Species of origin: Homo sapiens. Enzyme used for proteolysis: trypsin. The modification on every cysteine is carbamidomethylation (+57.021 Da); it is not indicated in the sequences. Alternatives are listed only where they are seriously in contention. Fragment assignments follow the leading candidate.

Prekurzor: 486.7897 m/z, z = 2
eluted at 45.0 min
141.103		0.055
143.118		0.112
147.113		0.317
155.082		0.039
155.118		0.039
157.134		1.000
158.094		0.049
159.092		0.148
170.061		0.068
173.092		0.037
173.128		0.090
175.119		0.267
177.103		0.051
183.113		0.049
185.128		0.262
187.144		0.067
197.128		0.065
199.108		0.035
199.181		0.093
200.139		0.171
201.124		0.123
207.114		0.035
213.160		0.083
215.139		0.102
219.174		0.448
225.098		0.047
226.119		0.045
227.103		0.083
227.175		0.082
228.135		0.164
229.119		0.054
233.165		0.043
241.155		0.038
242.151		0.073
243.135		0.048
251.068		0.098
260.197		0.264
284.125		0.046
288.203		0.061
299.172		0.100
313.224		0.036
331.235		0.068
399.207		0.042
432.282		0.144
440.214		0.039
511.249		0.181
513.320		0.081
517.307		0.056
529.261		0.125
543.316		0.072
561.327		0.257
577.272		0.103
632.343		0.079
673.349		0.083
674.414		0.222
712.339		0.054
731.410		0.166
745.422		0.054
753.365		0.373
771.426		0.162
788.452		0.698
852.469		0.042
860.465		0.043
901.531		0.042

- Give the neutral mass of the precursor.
  It is 971.565 Da, since (m/z − 1.00728) × 2 gives that value.

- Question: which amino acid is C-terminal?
  Lysine, written K.

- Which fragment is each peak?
  y(1) +K (147.113), y(2) +I (260.197), y(3) +A (331.235), y(4) +T (432.282), y(5) +E (561.327), y(6) +I (674.414), y(7) +N (788.452), y(8) +L (901.531), b(2) +AL (185.128), b(3) +N (299.172), y(3)-H2O (313.224), y(5)-H2O (543.316), y(7)-NH3 (771.426), a(2) (157.134), int. TA-H2O (155.082), int. TA (173.092), int. LN-CO (200.139), int. IE-CO (215.139), int. LN (228.135), int. IE (243.135)

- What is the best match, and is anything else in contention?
  ALNIETAIK
Assignment confidence: 0.99

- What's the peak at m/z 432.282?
  The peak at m/z 432.282 is assigned to y(4), which represents the last 4 residues (TAIK), charge 1+.

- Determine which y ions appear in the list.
  y1, y2, y3, y4, y5, y6, y7 and y8.